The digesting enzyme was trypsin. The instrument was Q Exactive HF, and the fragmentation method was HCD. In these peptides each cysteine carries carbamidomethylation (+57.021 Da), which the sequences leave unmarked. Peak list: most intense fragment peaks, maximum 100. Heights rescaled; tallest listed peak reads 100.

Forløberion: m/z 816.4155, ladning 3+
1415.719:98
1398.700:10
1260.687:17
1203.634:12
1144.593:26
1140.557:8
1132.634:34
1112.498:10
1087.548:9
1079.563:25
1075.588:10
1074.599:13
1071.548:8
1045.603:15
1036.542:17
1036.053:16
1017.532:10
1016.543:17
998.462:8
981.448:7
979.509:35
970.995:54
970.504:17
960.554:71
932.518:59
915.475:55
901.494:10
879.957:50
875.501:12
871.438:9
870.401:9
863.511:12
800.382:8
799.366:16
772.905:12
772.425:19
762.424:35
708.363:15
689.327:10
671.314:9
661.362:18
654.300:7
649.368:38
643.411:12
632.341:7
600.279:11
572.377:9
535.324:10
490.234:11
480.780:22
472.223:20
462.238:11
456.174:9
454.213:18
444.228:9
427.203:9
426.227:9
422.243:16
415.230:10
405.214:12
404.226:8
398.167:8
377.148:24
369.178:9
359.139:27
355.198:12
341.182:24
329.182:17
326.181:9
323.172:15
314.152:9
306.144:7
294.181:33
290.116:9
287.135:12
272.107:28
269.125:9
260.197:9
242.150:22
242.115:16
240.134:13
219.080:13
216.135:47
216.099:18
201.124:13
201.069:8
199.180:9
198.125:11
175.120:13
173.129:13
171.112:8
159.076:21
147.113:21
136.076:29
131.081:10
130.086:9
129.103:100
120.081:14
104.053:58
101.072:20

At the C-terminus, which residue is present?
The residue is lysine (K).

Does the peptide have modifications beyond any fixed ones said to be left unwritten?
No, there is none to report.

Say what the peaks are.
147.113 y1+ +K, 294.181 y2+ +F, 422.243 y3+ +Q, 535.324 y4+ +L, 649.368 y5+ +N, 863.511 y7+ +TI, 960.554 y8+ +P, 480.780 y8++, 1074.599 y9+ +N, 1203.634 y10+ +E, 1415.719 y12+ +PD, 708.363 y12++, 879.957 y16++, 915.475 y17++ +A, 979.509 y18++ +Q, 1036.053 y19++ +L, 1079.563 y20++ +S, 159.076 b2+ +GT, 290.116 b3+ +M, 377.148 b4+ +S, 490.234 b5+ +L, 689.327 b7+ +QA, 129.103 y1-H2O+, 130.086 y1-NH3+, 405.214 y3-NH3+, 632.341 y5-NH3+, 1398.700 y12-NH3+, 871.438 y16-NH3++, 970.504 y18-H2O++, 970.995 y18-NH3++, 272.107 b3-H2O+, 359.139 b4-H2O+, 472.223 b5-H2O+, 600.279 b6-H2O+, 671.314 b7-H2O+, 131.081 a2+, 462.238 a5+, 173.129 int. SL-CO, 198.125 int. SK-H2O, 201.069 int. MS-H2O, 201.124 int. SL, 216.099 int. GAS, 216.135 int. SK, 219.080 int. MS, 242.150 int. LQ, 287.135 int. AGAS, 329.182 int. SLQ, 341.182 int. KPD, 456.174 int. PDEN, 101.072 imm Q, 104.053 imm M, 120.081 imm F

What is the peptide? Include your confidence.
- GTMSLQAGASKPDENPTINLQFK, 0.99